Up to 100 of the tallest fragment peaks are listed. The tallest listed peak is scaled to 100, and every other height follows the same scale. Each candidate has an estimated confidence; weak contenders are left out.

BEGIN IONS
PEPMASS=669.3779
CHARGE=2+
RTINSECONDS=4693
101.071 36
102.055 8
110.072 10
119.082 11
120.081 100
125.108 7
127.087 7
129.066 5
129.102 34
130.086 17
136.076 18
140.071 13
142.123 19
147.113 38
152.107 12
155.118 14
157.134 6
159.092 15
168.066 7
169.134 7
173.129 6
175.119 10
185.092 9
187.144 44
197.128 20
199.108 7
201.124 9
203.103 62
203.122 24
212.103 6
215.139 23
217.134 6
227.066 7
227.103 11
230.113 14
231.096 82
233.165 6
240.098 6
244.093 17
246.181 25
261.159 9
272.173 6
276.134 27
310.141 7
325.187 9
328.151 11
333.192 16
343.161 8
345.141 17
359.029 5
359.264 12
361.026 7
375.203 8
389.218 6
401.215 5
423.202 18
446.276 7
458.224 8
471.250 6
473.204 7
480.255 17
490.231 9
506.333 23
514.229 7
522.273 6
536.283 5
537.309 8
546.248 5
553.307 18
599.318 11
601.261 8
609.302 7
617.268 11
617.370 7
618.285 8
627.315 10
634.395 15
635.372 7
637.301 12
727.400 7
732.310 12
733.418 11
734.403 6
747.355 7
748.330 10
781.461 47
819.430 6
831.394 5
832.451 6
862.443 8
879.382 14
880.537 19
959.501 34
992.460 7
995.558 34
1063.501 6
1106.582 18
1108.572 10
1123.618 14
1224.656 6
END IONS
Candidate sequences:
1) LTQDVFQFIVK	almost certain
Formula: C64H100N14O17; Mass error: +1.6 ppm; Matched intensity: 44%; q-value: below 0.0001
Fragment annotation:
| m/z | ion |
|---|---|
| 147.113 | y1 +K |
| 246.181 | y2 +V |
| 359.264 | y3 +I |
| 506.333 | y4 +F |
| 634.395 | y5 +Q |
| 781.461 | y6 +F |
| 880.537 | y7 +V |
| 995.558 | y8 +D |
| 1123.618 | y9 +Q |
| 1224.656 | y10 +T |
| 215.139 | b2 +LT |
| 458.224 | b4 +QD |
| 129.102 | y1-H2O |
| 130.086 | y1-NH3 |
| 617.370 | y5-NH3 |
| 1106.582 | y9-NH3 |
| 553.307 | y9-H2O(2+) |
| 197.128 | b2-H2O |
| 325.187 | b3-H2O |
| 187.144 | a2 |
| 343.161 | internal QDV |
| 345.141 | internal TQD |
| 375.203 | internal VFQ |
| 389.218 | internal QFI |
| 423.202 | internal FQF |
| 490.231 | internal QDVF |
| 522.273 | internal VFQF |
| 536.283 | internal FQFI |
| 101.071 | imm(Q) |
| 120.081 | imm(F) |
Likely also present: MVVTGAAAEIALFDAC[Carbamidomethyl]NPR [z=3] - y1 175.119, y2 272.173, y4 546.248, y6 732.310, y7 879.382, y8 992.460, y9 1063.501

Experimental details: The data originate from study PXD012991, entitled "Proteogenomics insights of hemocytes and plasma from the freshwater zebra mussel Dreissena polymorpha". Species of origin: Dreissena polymorpha. Protein cleavage by trypsin. Analysis was carried out on Q Exactive.